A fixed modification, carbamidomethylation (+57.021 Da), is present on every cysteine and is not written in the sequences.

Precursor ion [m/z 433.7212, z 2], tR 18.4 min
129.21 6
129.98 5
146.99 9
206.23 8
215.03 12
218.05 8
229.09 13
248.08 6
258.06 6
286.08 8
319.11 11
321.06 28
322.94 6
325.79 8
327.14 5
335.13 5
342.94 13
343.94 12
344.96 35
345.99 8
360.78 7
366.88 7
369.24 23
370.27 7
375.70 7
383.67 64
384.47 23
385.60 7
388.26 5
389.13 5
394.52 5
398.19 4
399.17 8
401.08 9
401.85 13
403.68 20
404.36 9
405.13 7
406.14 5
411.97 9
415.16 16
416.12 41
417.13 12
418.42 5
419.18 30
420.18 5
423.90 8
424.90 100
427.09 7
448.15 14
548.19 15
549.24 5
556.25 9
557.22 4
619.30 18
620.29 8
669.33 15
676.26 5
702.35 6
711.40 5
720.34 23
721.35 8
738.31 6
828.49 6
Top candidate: RFDEATK [95%]
PTMs: none
Molecular formula: C37H59N11O13
Calculated mass: 865.4294 Da
Precursor mass error: -1.8 ppm
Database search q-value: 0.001
Protein: Aspartyl/glutamyl-tRNA(Asn/Gln) amidotransferase subunit B (gatB, A0A7V9ZA53)
Precursor neutral mass: 865.428 Da
Residues the ladder does not order: R1-D3
Peaks accounted for:
  146.99 y1 +K
  248.08 y2 +T
  319.11 y3 +A
  448.15 y4 +E
  419.18 b3 +RFD
  548.19 b4 +E
  619.30 b5 +A
  720.34 b6 +T
  286.08 b2-H2O
  401.08 b3-H2O
  702.35 b6-H2O
  424.90 precursor-H2O²⁺
  420.18 b3 M+1
  549.24 b4 M+1
  620.29 b5 M+1
  721.35 b6 M+1

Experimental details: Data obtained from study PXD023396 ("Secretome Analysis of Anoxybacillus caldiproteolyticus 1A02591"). The sample under study is from Thermaerobacillus caldiproteolyticus. Culture supernatant after 12 h at 55°C in casein medium; proteins precipitated with TCA/acetone, denatured in guanidine-HCl, reduced, alkylated, trypsin digested, ZipTip C18 desalted; LC-MS/MS on LTQ Orbitrap Elite. The sample: strain: 1A02591; material: culture supernatant (secretome); medium: casein medium (0.3% casein, 0.2% yeast extract, artificial seawater, pH 7.5); time: 12 h growth at 55°C; extract: TCA/acetone precipitated proteins, trypsin digest; genome: JAEILW000000000. Digestion protease: trypsin. Mass spectrometer: LTQ Orbitrap Elite. Fragmentation method: CID. Fragment masses are of low resolution, good to about 0.5 m/z.